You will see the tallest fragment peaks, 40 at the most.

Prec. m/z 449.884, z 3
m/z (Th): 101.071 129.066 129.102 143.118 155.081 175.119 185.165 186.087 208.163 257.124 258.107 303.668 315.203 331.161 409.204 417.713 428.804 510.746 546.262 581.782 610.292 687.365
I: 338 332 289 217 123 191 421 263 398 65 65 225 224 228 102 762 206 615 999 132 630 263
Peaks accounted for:
175.119: y(1)
417.713: y(7)(2+)
510.746: y(9)(2+)
546.262: y(10)(2+)
581.782: y(11)(2+)
610.292: y(12)(2+)
129.066: b(2)
186.087: b(3)
257.124: b(4)
409.204: y(7)-NH3(2+)
101.071: a(2)
155.081: int(PG)
258.107: int(AGE)
Plausible peptides:
* GAGAAGEPGERYGR [high, 90%]
Theoretical neutral mass: 1346.6327 Da
Explained intensity: 65%
Bond coverage: 6 of 13
Order not shown by the fragments: G1-A2, G6-E7, P8-G13

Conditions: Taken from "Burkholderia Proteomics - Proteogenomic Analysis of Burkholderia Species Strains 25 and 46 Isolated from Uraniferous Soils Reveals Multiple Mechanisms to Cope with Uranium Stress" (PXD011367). Biological source: Burkholderia sp. H5.7(2011). Sample details: strain: SRS-46; genome: SAMN08567954; material: cells; treatment: uranyl nitrate; dose: 1000 µM uranium; time: 1 day; medium: 4 M medium with 0.04% yeast extract. Proteolysis was carried out with trypsin. The data come from Q Exactive.